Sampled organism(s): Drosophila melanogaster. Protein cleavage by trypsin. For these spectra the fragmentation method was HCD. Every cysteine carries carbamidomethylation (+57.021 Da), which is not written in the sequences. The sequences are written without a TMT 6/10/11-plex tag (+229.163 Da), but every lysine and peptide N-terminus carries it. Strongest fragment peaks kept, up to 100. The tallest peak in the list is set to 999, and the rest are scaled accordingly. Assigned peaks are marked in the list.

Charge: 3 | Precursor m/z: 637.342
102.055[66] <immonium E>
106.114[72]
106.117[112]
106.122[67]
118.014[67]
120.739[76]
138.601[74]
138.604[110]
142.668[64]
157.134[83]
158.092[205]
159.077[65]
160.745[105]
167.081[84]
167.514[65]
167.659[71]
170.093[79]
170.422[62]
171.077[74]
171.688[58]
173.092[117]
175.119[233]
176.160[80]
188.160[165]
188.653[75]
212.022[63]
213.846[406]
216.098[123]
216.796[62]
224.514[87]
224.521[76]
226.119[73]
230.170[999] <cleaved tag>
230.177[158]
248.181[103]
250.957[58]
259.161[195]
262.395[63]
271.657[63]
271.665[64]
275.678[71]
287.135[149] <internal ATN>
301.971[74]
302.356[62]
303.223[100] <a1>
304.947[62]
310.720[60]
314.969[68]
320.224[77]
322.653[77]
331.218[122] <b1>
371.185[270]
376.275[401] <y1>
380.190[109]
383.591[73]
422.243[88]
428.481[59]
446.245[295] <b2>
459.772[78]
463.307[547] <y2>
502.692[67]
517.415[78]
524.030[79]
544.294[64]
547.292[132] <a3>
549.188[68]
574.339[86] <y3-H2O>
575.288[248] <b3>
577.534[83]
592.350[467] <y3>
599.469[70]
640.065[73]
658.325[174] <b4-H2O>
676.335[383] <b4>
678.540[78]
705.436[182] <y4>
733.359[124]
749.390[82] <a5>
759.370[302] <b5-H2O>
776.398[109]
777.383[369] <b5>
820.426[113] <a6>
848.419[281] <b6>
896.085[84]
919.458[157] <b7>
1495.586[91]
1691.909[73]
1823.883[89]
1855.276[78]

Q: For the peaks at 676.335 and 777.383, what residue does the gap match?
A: Gap 101.048: threonine (T), residue mass 101.048.

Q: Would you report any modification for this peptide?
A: No, none.

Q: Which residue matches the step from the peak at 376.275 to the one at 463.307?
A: That is a gap of 87.032, so it matches serine (S) (residue mass 87.032).

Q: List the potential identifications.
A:
#1 TDETTAATNALESK 99%

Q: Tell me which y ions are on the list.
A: y1, y2, y3 and y4.